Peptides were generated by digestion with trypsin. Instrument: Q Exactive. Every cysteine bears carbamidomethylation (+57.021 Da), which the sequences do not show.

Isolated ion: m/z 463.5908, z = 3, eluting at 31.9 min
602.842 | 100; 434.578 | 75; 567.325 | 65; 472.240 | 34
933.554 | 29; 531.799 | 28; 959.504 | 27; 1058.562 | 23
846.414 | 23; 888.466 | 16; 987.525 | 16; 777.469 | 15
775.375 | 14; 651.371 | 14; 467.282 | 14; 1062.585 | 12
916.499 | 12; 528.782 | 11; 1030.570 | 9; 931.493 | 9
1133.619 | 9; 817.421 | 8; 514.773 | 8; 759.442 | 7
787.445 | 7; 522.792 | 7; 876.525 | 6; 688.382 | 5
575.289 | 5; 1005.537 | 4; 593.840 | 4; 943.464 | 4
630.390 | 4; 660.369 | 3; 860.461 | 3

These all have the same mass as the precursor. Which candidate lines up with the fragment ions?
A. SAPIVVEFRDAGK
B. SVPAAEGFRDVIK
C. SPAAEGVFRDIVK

Chosen: C (SPAAEGVFRDIVK). The counts of b and y ions that match are 3 for A, 3 for B and 11 for C.

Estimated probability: 0.99
Marked peaks:
434.578: y12(3+)
467.282: y8(2+)
522.792: y9-H2O(2+)
531.799: y9(2+)
567.325: y10(2+)
593.840: y11-H2O(2+)
602.842: y11(2+)
630.390: y5
651.371: y12(2+)
759.442: y6-H2O
777.469: y6
876.525: y7
933.554: y8
1062.585: y9
1133.619: y10